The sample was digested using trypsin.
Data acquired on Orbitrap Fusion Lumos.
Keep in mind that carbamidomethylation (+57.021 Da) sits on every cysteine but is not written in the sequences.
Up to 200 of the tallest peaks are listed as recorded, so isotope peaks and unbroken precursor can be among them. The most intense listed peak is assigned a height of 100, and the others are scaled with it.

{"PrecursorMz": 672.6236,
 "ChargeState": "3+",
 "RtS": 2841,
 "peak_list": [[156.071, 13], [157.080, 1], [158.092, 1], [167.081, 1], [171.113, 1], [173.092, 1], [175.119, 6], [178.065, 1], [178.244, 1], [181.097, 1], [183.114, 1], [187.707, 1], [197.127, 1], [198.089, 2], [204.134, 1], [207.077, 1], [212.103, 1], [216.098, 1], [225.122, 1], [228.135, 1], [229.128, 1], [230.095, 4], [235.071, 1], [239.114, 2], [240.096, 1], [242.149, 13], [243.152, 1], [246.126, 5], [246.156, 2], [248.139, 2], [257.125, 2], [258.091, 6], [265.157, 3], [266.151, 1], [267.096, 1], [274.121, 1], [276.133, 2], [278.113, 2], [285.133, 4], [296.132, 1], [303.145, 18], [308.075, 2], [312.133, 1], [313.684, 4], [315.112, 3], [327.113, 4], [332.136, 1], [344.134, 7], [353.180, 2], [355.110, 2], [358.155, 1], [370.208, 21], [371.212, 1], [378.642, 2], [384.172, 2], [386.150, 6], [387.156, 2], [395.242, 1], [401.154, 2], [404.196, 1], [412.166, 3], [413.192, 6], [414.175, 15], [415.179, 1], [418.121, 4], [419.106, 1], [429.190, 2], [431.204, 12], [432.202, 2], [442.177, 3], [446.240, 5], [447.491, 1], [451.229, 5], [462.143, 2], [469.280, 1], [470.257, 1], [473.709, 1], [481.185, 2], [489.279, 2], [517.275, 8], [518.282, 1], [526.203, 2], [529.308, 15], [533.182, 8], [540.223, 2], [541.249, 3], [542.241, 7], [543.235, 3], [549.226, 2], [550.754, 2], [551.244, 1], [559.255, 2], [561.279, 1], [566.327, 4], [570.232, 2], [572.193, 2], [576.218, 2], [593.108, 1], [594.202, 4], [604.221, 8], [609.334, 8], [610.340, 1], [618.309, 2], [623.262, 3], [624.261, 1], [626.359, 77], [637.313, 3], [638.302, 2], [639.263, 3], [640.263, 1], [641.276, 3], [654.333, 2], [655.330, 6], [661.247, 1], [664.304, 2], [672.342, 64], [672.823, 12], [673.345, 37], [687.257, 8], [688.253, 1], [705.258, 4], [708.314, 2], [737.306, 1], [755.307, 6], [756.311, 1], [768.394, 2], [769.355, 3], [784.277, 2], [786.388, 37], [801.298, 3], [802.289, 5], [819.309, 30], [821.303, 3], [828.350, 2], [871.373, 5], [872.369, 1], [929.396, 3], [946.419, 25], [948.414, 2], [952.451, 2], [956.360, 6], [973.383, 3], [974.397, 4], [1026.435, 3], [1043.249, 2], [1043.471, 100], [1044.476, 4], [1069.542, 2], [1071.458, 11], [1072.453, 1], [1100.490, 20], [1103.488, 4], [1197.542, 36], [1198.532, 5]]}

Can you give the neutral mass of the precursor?
Using (m/z − 1.00728) × 3, the mass is 2014.849 Da.

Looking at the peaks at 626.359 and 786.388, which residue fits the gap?
The difference is 160.029, which corresponds to cysteine (C) with carbamidomethylation, residue mass 160.031.

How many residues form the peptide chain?
It has 18 residues.

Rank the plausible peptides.
PQCM(ox)ATNPGPCCPPSVAR
Est. probability: 98%

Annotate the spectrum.
158.092 is y1-17, 171.113 is internal VA, 173.092 is internal AT, 175.119 is y1, 198.089 is internal TN-18, 212.103 is internal NP, 216.098 is internal TN, 229.128 is y2-17, 230.095 is internal PC-28, 246.156 is y2, 258.091 is internal PC, 265.157 is y5^2+, 308.075 is internal CM(ox), 313.684 is y6^2+, 315.112 is internal GPC, 358.155 is a3, 386.150 is b3, 387.156 is b3 iso1, 412.166 is internal PGPC, 418.121 is internal PCC, 442.177 is internal CPPS, 473.709 is y8^2+, 529.308 is y5, 533.182 is b4, 540.223 is b5-64, 542.241 is y10-17^2+, 550.754 is y10^2+, 572.193 is internal PGPCC, 604.221 is b5, 609.334 is y6-17, 610.340 is y6-17 iso1, 626.359 is y6, 687.257 is b6-18, 705.258 is b6, 755.307 is b7-64, 756.311 is b7-64 iso1, 769.355 is y7-17, 786.388 is y7, 801.298 is b7-18, 802.289 is b7-17, 819.309 is b7, 929.396 is y8-17, 946.419 is y8, 956.360 is b9-17, 973.383 is b9, 1026.435 is y9-17, 1043.471 is y9, 1044.476 is y9 iso1, 1100.490 is y10, 1197.542 is y11

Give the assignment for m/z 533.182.
m/z 533.182 is assigned as b4, that is, the first 4 residues (PQCM), charge 1+.